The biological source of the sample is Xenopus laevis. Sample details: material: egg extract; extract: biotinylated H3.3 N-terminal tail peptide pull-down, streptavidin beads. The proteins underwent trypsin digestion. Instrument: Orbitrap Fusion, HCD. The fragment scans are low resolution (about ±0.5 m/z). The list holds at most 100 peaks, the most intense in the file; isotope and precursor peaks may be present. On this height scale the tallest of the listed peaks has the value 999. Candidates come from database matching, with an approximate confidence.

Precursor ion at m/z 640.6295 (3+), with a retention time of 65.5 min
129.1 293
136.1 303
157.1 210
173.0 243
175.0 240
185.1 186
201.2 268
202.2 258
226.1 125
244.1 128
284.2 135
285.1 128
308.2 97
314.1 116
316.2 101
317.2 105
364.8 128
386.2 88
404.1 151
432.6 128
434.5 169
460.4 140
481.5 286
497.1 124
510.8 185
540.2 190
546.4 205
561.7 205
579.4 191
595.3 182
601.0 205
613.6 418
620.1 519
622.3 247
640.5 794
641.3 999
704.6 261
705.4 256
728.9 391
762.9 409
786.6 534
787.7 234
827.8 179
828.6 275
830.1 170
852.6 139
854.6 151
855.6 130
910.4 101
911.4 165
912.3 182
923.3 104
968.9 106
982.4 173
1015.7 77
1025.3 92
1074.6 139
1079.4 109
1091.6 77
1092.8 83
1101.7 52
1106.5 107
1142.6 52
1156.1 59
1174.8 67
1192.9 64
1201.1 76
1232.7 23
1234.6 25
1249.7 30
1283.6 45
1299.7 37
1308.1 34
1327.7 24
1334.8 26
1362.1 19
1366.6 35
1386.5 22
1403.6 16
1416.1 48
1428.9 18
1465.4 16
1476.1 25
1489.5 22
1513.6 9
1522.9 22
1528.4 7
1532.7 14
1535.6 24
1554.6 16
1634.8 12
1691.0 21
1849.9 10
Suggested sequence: SNM[Oxidation]DSMFEAYIGNLRR (0.80) or SNMDSM[Oxidation]FEAYIGNLRR (0.20)
These differ only in where the modification sits.
What each peak is (best match): immonium Y 136.1, y1-H2O 157.1, y1 175.0, y5++ 308.2, y9+++ or y6++ 364.8, y9++ 546.4, y10++ 620.1, y12++ 728.9, y13++ 786.6, y9-NH3 1074.6, y9 1091.6